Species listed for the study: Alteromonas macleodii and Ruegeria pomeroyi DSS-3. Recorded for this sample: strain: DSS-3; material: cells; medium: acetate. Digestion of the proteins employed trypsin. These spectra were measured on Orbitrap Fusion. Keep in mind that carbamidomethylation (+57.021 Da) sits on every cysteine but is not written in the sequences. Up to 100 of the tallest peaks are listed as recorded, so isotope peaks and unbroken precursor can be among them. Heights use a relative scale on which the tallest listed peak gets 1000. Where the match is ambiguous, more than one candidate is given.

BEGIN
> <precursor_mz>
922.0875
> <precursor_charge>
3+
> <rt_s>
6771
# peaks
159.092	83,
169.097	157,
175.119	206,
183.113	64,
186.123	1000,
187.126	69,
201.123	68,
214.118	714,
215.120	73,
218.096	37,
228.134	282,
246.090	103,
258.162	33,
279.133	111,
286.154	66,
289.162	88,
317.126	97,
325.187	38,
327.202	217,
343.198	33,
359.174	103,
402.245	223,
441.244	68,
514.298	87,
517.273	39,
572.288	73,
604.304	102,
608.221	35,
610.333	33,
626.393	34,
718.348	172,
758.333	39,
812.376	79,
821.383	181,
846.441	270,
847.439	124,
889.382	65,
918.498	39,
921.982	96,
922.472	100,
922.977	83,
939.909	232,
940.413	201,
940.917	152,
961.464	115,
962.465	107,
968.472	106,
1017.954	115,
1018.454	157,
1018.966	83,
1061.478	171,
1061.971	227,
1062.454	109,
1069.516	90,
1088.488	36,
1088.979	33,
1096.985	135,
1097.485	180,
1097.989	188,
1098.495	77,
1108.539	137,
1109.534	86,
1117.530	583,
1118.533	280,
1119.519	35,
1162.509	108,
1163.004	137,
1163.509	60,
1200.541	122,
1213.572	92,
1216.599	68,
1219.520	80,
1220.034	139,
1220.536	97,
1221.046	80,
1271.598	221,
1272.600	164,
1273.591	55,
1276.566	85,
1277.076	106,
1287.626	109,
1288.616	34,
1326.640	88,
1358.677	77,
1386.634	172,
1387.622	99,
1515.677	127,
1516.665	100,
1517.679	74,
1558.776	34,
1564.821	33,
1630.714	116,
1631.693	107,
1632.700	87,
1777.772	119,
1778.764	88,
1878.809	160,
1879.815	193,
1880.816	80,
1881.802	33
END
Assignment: NVLNMASGVTFDEDYFDKNSDINR, 99%
Modifications: none
Calculated monoisotopic mass: 2763.2446 Da
Precursor mass error: -1.4 ppm
Protein's organism: Ruegeria pomeroyi
Assignments: 175.119 y1, 183.113 int. VT-18, 186.123 a2, 187.126 a2 iso1, 201.123 int. VT, 214.118 b2, 215.120 b2 iso1, 218.096 int. NM-28, 228.134 int. LN, 246.090 int. NM, 289.162 y2, 317.126 int. NMA, 327.202 b3, 359.174 int. LNM, 402.245 y3, 441.244 b4, 517.273 y4, 572.288 b5, 604.304 y5, 718.348 y6, 758.333 y12^2, 846.441 y7, 847.439 y7 iso1, 889.382 y14^2, 939.909 y15^2, 940.413 y15^2 iso1, 940.917 y15^2 iso2, 961.464 y8, 962.465 y8 iso1, 1017.954 y17^2, 1018.454 y17^2 iso1, 1061.478 y18^2, 1061.971 y18^2 iso1, 1088.488 y19-17^2, 1096.985 y19^2, 1097.485 y19^2 iso1, 1097.989 y19^2 iso2, 1098.495 y19^2 iso3, 1108.539 y9, 1109.534 y9 iso1, 1117.530 b11-17, 1118.533 b11-17 iso1, 1162.509 y20^2, 1163.004 y20^2 iso1, 1163.509 y20^2 iso2, 1219.520 y21^2, 1271.598 y10, 1272.600 y10 iso1, 1386.634 y11, 1515.677 y12, 1630.714 y13, 1777.772 y14, 1778.764 y14 iso1, 1878.809 y15, 1879.815 y15 iso1, 1880.816 y15 iso2